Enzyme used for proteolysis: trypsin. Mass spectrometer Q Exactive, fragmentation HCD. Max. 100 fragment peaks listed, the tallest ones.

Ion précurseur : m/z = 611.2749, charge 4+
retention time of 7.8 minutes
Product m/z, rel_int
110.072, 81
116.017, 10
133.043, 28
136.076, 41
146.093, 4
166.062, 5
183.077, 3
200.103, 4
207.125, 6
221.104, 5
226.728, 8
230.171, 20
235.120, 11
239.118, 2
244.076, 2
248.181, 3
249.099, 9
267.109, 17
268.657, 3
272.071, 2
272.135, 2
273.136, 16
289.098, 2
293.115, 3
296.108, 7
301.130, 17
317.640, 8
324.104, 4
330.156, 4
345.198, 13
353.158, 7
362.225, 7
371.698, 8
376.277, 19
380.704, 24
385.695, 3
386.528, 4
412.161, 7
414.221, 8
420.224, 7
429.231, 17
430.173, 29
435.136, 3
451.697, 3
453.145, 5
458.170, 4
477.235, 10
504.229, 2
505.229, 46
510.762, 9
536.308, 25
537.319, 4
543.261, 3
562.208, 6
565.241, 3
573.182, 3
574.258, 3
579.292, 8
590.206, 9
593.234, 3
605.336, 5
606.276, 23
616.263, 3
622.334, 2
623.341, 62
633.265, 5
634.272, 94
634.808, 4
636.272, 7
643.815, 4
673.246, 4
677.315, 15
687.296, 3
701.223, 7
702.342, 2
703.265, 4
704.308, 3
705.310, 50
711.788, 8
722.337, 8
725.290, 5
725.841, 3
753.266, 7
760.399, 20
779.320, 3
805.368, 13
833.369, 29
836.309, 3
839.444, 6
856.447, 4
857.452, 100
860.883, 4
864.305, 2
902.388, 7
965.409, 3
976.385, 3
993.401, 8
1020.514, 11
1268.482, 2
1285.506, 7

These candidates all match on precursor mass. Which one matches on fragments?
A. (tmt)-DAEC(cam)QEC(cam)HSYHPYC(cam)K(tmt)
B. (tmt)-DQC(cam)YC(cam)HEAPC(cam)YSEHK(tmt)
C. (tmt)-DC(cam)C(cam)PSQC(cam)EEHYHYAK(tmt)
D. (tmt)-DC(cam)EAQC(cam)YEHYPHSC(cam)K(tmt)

Selected: D, (tmt)-DC(cam)EAQC(cam)YEHYPHSC(cam)K(tmt).

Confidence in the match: very likely
Fragment ions: y1 = 376.277, y2 = 536.308, y2++ = 268.657, y3 = 623.341, y4 = 760.399, y4++ = 380.704, y5 = 857.452, y5++ = 429.231, y6 = 1020.514, y6++ = 510.762, y7++ = 579.292, y7+++ = 386.528, y8++ = 643.815, y10++ = 805.368, b1 = 345.198, b2 = 505.229, b3 = 634.272, b4 = 705.310, b5 = 833.369, b6 = 993.401, b8 = 1285.506, b9++ = 711.788, y3-H2O = 605.336, y4-H2O++ = 371.698, y5-H2O = 839.444, y5-H2O++ = 420.224, y8-H2O++ = 634.808, y11-NH3++ = 860.883, b3-H2O = 616.263, b4-H2O = 687.296, b8-NH3 = 1268.482, a2 = 477.235, a3 = 606.276, a4 = 677.315, a6 = 965.409, AQ internal = 200.103, PH-CO internal = 207.125, PH internal = 235.120, EH-CO internal = 239.118, EH-H2O internal = 249.099, EH internal = 267.109, HY-CO internal = 273.136, QC(cam) internal = 289.098, YE internal = 293.115, C(cam)Y-CO internal = 296.108, HY internal = 301.130, C(cam)Y internal = 324.104, YEH-H2O internal = 412.161, YEH internal = 430.173, C(cam)YE-H2O internal = 435.136, C(cam)YE internal = 453.145, C(cam)YEH internal = 590.206, YEHY internal = 593.234, imm. H = 110.072, imm. C(cam) = 133.043, imm. Y = 136.076, intact tag = 230.171, y2 isotope = 537.319